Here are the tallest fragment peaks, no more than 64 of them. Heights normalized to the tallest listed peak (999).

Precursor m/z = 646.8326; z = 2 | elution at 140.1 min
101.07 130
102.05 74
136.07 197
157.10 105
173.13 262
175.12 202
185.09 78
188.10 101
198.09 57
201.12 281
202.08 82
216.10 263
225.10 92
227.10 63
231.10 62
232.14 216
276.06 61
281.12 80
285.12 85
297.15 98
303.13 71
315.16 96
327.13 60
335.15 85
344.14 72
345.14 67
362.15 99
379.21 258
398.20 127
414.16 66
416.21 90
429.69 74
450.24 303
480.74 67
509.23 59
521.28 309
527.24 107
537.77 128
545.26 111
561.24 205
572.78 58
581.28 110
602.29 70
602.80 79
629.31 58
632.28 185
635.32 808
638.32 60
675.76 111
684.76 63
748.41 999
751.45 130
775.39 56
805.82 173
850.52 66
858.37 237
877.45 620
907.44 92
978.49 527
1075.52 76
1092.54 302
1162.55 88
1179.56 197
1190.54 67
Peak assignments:
175.12 y1
232.14 y2
379.21 y3
450.24 y4
521.28 y5
635.32 y6
748.41 y7
877.45 y8
978.49 y9
1092.54 y10
1179.56 y11
201.12 b2
315.16 b3
416.21 b4
545.26 b5
480.74 y9-H2O++
537.77 y10-H2O++
581.28 y11-H2O++
297.15 b3-H2O
398.20 b4-H2O
527.24 b5-H2O
173.13 a2
638.32 p-NH3++
188.10 NT-CO internal
198.09 NT-H2O internal
202.08 SN internal
216.10 NT internal
231.10 TE internal
285.12 SNT-H2O internal
303.13 SNT internal
327.13 NTE-H2O internal
345.14 NTE internal
102.05 Imm-E
Call: LSNTELNAAFGR
Est. probability: 0.99
Mods: none
Chemical formula: C55H89N17O19
Theoretical neutral mass: 1291.6521 Da
Precursor error: -1.1 ppm
Cleavages seen: 11 of 11
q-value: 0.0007
Observed mass: 1291.651 Da
Order taken from the database: none

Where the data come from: The enzyme used for digestion was trypsin. For these measurements the instrument was Q Exactive and fragmentation was done by HCD.